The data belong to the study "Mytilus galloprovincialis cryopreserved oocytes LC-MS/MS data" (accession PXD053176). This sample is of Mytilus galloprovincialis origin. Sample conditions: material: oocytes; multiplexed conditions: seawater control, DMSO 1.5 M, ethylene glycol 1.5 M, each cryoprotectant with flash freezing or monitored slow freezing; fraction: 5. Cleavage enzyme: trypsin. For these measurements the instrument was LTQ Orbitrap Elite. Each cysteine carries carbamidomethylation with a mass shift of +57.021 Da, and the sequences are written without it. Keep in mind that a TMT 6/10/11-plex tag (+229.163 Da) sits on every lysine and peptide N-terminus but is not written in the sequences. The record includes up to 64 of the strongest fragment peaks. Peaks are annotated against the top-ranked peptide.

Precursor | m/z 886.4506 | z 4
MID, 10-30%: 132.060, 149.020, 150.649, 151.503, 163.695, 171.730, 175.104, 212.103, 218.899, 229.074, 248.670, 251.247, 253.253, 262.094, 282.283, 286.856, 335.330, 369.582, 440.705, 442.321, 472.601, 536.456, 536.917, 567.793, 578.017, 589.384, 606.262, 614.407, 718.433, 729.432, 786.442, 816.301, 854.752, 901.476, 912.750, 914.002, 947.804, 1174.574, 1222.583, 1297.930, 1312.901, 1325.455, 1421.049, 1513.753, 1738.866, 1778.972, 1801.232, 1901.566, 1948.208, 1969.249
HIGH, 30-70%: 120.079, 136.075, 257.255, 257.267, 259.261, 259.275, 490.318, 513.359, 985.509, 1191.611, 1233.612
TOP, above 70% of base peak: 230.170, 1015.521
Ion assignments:
ion	m/z
F immonium	120.08
Y immonium	136.08
whole tag	230.17
b2	442.32
y2	490.32
b3	513.36
y3	589.38
b4	614.41
y4	718.43
b5	729.43
b6	786.44
b7	901.48
b8	1015.52
y9-NH3	1174.57
y9	1191.61
b10	1233.61
Possible sequences:
- VLATDGDNFAPNNQLEYFISSNNAEVNK, probability 90%
Precursor mass error: +0.1 ppm | Explained intensity: 38% | Cleavages seen: 12 of 27 | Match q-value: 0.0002 | Source protein: Protocadherin Fat 4 (MGAL_10B050667, A0A8B6C553) | Location: 270-297 | Species: Mytilus galloprovincialis | Stretches of unproven order: V1-L2, F9-A10, P11-I19, S20-A24, N27-K28